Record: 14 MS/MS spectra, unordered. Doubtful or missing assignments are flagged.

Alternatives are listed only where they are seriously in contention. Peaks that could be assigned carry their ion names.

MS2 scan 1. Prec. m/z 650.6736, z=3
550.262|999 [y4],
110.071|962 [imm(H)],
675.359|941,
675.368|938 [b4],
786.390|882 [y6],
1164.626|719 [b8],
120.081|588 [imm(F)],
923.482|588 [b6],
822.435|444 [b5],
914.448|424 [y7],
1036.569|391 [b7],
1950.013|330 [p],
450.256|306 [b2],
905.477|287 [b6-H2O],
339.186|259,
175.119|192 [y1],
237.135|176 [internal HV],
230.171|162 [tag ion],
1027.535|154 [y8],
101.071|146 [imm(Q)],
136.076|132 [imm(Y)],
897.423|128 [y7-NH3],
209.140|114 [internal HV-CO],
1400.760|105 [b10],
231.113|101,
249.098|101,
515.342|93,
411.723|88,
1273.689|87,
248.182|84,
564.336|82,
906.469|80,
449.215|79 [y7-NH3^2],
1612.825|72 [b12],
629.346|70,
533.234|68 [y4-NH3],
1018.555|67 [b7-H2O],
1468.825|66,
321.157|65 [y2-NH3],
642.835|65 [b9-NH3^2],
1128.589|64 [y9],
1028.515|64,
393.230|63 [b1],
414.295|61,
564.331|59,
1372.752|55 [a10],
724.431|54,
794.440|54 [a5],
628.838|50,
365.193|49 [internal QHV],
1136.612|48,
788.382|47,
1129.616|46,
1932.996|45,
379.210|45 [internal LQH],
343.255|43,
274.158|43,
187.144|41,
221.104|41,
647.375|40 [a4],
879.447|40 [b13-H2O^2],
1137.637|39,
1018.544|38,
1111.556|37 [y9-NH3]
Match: [TMT6plex]-YGPQFTLQHVPDYR [secure, 99%]
Monoisotopic mass: 1948.9998 Da | Precursor error: -0.4 ppm | Bonds covered: 10 of 13

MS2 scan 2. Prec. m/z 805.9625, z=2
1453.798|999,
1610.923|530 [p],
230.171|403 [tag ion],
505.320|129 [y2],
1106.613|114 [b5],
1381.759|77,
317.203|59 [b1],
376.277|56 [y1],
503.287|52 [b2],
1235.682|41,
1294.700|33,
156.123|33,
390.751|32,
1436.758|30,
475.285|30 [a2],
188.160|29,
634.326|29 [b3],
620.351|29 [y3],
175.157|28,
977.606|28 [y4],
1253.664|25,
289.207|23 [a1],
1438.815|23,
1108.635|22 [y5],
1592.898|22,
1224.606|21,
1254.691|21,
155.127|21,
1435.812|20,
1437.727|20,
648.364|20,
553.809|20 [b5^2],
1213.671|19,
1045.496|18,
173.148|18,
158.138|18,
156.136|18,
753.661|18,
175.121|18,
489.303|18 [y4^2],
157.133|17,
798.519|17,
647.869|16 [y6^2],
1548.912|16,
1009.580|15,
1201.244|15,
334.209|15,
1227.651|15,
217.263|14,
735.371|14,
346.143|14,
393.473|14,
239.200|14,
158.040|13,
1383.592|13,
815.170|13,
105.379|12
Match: [TMT6plex]-SWMK[TMT6plex]DEK[TMT6plex] [secure, 99%]
Monoisotopic mass: 1609.9106 Da | Precursor error: -0.1 ppm | Bonds covered: 6 of 6

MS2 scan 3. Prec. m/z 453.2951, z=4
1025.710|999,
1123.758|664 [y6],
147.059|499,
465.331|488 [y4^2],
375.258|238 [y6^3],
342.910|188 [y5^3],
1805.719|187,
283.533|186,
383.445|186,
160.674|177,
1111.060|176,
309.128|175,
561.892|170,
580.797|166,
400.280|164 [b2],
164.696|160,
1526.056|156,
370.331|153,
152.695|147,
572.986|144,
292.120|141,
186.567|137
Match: [TMT6plex]-AVLC[Propionamide]PPPVK[TMT6plex]K[TMT6plex] [probable, 90%]
Monoisotopic mass: 1809.1519 Da | Precursor error: -0.3 ppm | Bonds covered: 4 of 9

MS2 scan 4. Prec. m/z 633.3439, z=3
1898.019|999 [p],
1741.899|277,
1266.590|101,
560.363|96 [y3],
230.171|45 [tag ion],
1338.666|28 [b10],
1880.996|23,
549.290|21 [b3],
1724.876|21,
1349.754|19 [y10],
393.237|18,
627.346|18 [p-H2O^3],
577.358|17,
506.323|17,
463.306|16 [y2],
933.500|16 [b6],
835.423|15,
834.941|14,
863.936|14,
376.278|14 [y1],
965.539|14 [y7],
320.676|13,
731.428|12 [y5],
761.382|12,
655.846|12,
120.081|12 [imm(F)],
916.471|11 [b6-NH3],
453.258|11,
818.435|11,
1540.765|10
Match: [TMT6plex]-FGDRVEFSGNPSK[TMT6plex] [secure, 99%]
Monoisotopic mass: 1897.0100 Da | Precursor error: -0.0 ppm | Bonds covered: 6 of 12

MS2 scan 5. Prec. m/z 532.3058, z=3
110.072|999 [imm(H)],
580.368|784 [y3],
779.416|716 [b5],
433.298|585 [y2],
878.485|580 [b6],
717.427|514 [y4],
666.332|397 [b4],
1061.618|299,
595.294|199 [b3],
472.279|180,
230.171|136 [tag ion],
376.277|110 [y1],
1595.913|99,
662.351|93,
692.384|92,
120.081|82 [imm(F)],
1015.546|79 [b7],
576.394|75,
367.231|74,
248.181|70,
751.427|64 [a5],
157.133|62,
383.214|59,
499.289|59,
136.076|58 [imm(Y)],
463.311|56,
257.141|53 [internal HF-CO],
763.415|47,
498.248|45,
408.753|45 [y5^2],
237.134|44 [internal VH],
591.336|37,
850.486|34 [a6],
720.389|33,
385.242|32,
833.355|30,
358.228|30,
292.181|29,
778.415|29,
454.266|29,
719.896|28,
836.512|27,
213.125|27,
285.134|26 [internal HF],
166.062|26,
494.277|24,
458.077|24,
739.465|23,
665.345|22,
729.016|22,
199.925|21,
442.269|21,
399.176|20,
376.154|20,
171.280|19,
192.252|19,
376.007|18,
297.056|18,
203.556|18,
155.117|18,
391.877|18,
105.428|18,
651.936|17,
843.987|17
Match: [TMT6plex]-SYDALVHFGK[TMT6plex] [secure, 99%]
Monoisotopic mass: 1593.8921 Da | Precursor error: +2.2 ppm | Bonds covered: 7 of 9

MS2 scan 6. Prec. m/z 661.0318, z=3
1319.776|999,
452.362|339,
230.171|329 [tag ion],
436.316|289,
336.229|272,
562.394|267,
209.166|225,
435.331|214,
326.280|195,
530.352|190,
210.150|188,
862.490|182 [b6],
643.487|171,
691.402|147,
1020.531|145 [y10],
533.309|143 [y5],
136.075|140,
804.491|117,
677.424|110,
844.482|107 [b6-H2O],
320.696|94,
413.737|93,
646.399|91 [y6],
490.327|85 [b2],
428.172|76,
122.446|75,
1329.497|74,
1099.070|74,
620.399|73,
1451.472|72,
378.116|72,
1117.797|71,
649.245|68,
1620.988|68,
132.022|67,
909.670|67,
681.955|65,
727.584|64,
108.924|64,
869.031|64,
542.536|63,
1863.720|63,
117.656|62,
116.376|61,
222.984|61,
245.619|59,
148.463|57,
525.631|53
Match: [TMT6plex]-LFPTSSVADSTLGSLTR [probable, 90%]
Monoisotopic mass: 1980.0731 Da | Precursor error: +0.3 ppm | Bonds covered: 5 of 16

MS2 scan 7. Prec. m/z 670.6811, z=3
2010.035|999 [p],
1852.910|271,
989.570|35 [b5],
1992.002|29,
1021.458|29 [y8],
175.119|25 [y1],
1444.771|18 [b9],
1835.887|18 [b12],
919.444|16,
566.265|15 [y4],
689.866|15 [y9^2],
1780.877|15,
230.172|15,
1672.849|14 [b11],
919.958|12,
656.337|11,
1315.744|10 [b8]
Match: [TMT6plex]-GSEEK[TMT6plex]PTQENNYR [probable, 90%]
Monoisotopic mass: 2009.0220 Da | Precursor error: -0.3 ppm | Bonds covered: 6 of 12

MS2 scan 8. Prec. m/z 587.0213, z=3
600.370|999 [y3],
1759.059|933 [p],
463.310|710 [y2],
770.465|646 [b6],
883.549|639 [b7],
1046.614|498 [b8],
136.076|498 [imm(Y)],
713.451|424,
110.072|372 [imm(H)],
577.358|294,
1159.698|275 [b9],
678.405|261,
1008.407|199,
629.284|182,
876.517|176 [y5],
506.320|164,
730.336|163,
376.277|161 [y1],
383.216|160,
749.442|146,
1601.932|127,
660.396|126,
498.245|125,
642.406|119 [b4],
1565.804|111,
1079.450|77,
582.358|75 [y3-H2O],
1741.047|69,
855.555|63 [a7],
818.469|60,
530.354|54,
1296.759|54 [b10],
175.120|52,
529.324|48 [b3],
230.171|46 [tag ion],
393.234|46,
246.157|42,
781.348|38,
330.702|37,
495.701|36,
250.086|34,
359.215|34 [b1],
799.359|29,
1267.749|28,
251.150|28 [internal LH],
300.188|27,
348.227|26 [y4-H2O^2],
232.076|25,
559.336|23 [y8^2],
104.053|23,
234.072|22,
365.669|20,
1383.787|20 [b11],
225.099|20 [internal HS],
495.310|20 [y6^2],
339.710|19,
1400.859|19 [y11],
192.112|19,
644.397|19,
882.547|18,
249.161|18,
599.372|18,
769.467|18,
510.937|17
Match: [TMT6plex]-ELGIAGLYLHSK[TMT6plex] [secure, 99%]
Monoisotopic mass: 1758.0446 Da | Precursor error: -1.4 ppm | Bonds covered: 9 of 11

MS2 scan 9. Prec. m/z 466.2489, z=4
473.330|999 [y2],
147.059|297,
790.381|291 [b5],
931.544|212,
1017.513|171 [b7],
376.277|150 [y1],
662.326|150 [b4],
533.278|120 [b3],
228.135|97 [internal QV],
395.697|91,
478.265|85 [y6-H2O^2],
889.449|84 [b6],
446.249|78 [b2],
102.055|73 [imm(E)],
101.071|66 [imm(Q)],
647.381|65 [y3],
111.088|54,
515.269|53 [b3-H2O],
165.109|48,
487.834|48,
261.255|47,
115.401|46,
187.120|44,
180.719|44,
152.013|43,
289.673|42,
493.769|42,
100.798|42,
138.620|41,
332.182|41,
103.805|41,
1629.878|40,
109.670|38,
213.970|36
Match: [TMT6plex]-ESSEQVQPTC[Propionamide]PK[TMT6plex] [secure, 99%]
Monoisotopic mass: 1860.9657 Da | Precursor error: +0.4 ppm | Bonds covered: 9 of 11

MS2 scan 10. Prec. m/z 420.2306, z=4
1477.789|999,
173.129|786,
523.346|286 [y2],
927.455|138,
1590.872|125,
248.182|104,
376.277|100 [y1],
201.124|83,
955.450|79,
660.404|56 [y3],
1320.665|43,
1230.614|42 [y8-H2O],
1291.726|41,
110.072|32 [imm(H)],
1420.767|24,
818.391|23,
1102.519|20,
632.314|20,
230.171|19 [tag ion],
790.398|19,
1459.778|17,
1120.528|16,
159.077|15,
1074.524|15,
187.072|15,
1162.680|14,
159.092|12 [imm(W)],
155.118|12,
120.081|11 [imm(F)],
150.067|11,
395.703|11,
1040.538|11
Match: [TMT6plex]-SLGEESWHFK[TMT6plex] [probable, 90%]
Monoisotopic mass: 1676.8928 Da | Precursor error: +0.3 ppm | Bonds covered: 3 of 9

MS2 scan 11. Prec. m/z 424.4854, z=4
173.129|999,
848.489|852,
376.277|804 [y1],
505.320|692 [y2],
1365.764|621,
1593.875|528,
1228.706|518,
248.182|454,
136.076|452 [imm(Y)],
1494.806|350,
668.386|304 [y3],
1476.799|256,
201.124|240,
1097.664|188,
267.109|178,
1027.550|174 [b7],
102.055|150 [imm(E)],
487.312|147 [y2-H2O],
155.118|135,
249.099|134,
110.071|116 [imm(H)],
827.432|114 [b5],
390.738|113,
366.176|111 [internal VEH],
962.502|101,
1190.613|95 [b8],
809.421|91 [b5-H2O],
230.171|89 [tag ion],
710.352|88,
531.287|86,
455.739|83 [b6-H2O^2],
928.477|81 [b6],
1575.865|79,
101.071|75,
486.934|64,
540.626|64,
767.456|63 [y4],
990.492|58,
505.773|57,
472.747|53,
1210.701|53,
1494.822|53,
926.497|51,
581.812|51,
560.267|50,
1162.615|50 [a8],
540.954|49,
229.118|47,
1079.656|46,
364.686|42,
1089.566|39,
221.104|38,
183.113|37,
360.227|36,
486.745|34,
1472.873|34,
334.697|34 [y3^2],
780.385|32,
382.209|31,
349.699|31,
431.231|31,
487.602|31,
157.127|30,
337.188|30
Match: [TMT6plex]-TVEHMTVYEK[TMT6plex] [secure, 98%]
Monoisotopic mass: 1693.9115 Da | Precursor error: +0.6 ppm | Bonds covered: 5 of 9

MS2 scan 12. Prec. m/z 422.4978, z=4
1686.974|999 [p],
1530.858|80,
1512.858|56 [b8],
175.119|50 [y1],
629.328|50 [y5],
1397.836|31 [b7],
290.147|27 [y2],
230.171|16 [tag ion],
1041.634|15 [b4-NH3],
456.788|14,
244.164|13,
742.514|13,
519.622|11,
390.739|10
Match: [TMT6plex]-REWK[TMT6plex]PLEDR [probable, 90%]
Monoisotopic mass: 1685.9619 Da | Precursor error: +0.1 ppm | Bonds covered: 3 of 8

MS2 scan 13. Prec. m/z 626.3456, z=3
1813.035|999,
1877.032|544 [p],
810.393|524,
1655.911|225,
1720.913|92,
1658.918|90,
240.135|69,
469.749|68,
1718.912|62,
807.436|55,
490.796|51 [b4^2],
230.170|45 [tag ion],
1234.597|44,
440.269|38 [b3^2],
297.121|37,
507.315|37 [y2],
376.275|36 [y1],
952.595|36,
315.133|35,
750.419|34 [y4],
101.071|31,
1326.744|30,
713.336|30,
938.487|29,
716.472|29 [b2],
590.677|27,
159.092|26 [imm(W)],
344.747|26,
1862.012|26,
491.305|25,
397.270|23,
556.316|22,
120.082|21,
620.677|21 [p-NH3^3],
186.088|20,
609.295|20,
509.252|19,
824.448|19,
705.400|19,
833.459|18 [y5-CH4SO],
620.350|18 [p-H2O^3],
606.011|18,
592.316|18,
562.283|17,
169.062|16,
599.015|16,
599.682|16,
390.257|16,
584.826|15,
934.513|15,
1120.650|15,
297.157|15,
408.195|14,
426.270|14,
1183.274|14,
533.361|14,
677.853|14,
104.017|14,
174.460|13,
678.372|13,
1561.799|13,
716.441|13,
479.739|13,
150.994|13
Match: [TMT6plex]-K[TMT6plex]EYTM[Oxidation]GWMK[TMT6plex] [favoured, 80%]; alternatively [TMT6plex]-K[TMT6plex]EYTMGWM[Oxidation]K[TMT6plex] [outside chance, 10%]

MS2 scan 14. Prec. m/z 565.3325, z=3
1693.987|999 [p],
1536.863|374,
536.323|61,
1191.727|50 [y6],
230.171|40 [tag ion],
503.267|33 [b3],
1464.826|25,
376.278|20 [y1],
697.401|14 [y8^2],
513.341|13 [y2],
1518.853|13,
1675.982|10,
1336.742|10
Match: [TMT6plex]-ASDYK[TMT6plex]SAHK[TMT6plex] [probable, 90%]
Monoisotopic mass: 1692.9768 Da | Precursor error: -0.6 ppm | Bonds covered: 4 of 8

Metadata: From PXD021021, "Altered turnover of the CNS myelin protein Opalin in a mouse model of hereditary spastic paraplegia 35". This one is from Mus musculus. The protease here was trypsin. The experiment used LTQ Orbitrap Velos as its mass spectrometer. The peak lists were processed by MaxQuant, which moves fragments of known charge to their 1+ m/z.